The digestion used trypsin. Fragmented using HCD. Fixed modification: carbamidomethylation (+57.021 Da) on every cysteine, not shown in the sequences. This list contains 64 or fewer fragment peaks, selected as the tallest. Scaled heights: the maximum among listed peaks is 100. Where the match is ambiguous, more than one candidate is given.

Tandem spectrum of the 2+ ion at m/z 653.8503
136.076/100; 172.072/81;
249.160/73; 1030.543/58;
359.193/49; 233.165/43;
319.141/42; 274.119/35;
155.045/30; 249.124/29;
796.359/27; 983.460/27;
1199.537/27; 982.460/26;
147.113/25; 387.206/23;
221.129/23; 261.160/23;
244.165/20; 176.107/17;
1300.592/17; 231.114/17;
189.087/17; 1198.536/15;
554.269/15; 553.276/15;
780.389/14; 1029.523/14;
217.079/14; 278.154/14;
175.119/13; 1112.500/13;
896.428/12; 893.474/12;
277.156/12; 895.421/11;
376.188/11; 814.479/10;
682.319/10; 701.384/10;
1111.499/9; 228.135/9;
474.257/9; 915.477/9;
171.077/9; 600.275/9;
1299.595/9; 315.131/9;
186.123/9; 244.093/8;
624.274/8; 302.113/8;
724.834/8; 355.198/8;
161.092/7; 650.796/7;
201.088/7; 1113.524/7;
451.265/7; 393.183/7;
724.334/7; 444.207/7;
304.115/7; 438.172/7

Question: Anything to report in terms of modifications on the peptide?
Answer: No, none.

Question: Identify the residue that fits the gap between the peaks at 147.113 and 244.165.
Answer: The residue matching the gap of 97.052 is proline (P), residue mass 97.053.

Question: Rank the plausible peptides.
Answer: {"YISEINITEPK": "secure"}

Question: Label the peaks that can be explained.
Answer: imm(Y) at 136.076 | y1 at 147.113 | y2 at 244.165 | a2 at 249.160 | b2 at 277.156 | y3-H2O at 355.198 | int. SEIN at 444.207 | y4 at 474.257 | y6 at 701.384 | y9 at 1030.543

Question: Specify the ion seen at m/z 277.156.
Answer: The ion b2 gives the peak at m/z 277.156; it corresponds to the first 2 residues (YI), charge 1+.